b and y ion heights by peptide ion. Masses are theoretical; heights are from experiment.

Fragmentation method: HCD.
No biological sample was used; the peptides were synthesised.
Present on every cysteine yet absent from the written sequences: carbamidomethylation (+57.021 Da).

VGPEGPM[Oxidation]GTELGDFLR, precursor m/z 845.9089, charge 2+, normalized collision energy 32
157.097 4 b2
175.119 28 y1
254.150 11 b3
288.203 8 y2
383.193 19 b4
435.271 57 y3
440.214 6 b5
550.298 9 y4
607.320 48 y5
626.306 52 y11++
654.816 33 y12++
684.302 5 b7
719.338 4 y13++
720.404 41 y6
767.864 100 y14++
796.375 35 y15++
849.446 31 y7
950.494 26 y8
1007.516 95 y9
1154.551 15 y10
1251.604 36 y11
1308.625 52 y12
1437.668 10 y13

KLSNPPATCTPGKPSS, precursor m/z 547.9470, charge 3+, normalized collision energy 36
106.050 8 y1
193.082 4 y2
242.186 5 b2
270.661 6 b5++
286.656 100 y6++
290.135 62 y3
319.187 16 b6++
329.218 3 b3
337.179 9 y7++
354.706 11 b7++
405.229 12 b8++
417.195 1 y8++
443.261 32 b4
467.719 4 y9++
475.251 15 y5
503.237 1 y10++
535.769 1 b10++
540.314 21 b5
551.763 1 y11++
572.304 92 y6
600.290 5 y12++
637.367 1 b6
673.352 15 y7
708.404 20 b7
725.380 1 b14++
757.369 1 y15++
809.452 12 b8
833.382 3 y8
934.430 2 y9
969.482 3 b9

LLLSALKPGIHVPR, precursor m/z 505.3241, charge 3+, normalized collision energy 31
175.119 4 y1
227.175 38 b2
254.653 4 y4++
339.706 1 y6++
340.259 2 b3
371.240 5 y3
388.232 12 y7++
452.280 13 y8++
498.329 1 b5
508.299 6 y4
508.822 5 y9++
544.340 13 y10++
587.856 45 y11++
621.383 1 y5
644.398 53 y12++
678.405 4 y6
700.940 8 y13++
775.457 100 y7
903.552 11 y8
1016.636 3 y9
1087.673 1 y10

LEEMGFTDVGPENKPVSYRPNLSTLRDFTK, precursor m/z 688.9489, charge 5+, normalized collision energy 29
147.113 4 y1
243.134 100 b2
248.160 1 y2
372.177 42 b3
395.229 4 y3
503.217 4 b4
560.238 2 b5
566.637 1 y14+++
632.011 10 y16+++
646.354 1 y11++
666.357 1 y5
674.709 2 y17+++
707.307 2 b6
712.724 3 y18+++
724.404 1 y12++
755.738 1 y19+++
788.089 18 y20+++
805.936 1 y13++
807.096 52 y21+++
840.119 18 y22+++
849.452 3 y14++
878.461 20 y23+++
880.489 1 y7
898.986 2 y15++
912.143 32 y24+++
923.382 2 b8
947.513 21 y16++
961.166 5 y25+++
980.173 19 y26+++
1011.560 2 y17++
1023.854 3 y27+++
1068.582 2 y18++
1181.629 2 y20++
1210.140 3 y21++

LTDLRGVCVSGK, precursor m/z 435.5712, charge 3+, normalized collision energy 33
147.113 19 y1
204.134 31 y2
215.139 7 b2
291.166 35 y3
390.235 5 y4
431.732 3 y8++
488.274 100 y9++
545.787 45 y10++
550.265 7 y5
596.311 69 y11++
706.355 6 y7
915.472 1 b8
975.540 1 y9

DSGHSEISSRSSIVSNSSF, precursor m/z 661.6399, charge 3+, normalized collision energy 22
166.086 100 y1
253.118 59 y2
340.150 11 y3
528.739 8 b10++
541.225 14 y5
615.771 17 b12++
672.313 45 b13++
721.847 84 b14++
765.363 26 b15++
822.385 32 b16++
865.901 90 b17++
909.417 71 b18++

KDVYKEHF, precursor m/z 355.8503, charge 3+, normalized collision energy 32
166.086 67 y1
244.129 14 b2
303.145 100 y2
343.198 15 b3
362.177 11 y5++
432.188 44 y3
560.283 31 y4
723.346 43 y5